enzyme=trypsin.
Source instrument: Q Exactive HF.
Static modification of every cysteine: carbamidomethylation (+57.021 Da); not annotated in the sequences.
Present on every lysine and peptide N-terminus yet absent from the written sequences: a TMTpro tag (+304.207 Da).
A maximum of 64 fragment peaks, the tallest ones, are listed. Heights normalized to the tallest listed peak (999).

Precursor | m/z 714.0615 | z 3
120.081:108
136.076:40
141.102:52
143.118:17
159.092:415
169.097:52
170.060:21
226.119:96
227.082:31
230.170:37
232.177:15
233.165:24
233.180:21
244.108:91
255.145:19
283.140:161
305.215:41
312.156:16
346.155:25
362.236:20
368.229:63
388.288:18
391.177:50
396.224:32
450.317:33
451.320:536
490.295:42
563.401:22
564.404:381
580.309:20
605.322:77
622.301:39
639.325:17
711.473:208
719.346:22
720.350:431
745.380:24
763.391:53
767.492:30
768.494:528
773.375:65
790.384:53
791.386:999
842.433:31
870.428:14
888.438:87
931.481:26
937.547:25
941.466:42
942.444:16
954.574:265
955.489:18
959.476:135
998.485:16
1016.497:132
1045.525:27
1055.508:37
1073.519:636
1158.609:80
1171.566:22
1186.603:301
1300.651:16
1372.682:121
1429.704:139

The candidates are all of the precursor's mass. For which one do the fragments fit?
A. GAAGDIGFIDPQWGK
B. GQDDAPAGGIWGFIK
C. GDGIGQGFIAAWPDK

B, which is GQDDAPAGGIWGFIK.

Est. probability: 0.99
Fragment matches: F immonium at 120.081 | int. AP-CO at 141.102 | W immonium at 159.092 | int. AP at 169.097 | int. PAG at 226.119 | int. WG at 244.108 | int. PAGG at 283.140 | whole tag at 305.215 | b1 at 362.236 | int. WGF at 391.177 | int. PAGGI at 396.224 | y1 at 451.320 | b2 at 490.295 | y2 at 564.404 | b3 at 605.322 | y3 at 711.473 | b4 at 720.350 | a5 at 763.391 | y4 at 768.494 | b5-H2O at 773.375 | b5 at 791.386 | b6-H2O at 870.428 | b6 at 888.438 | a7 at 931.481 | y5-NH3 at 937.547 | b7-H2O at 941.466 | b7-NH3 at 942.444 | y5 at 954.574 | b7 at 959.476 | b8-H2O at 998.485 | b8 at 1016.497 | a9 at 1045.525 | b9-H2O at 1055.508 | b9 at 1073.519 | a10 at 1158.609 | b10 at 1186.603 | b11 at 1372.682 | b12 at 1429.704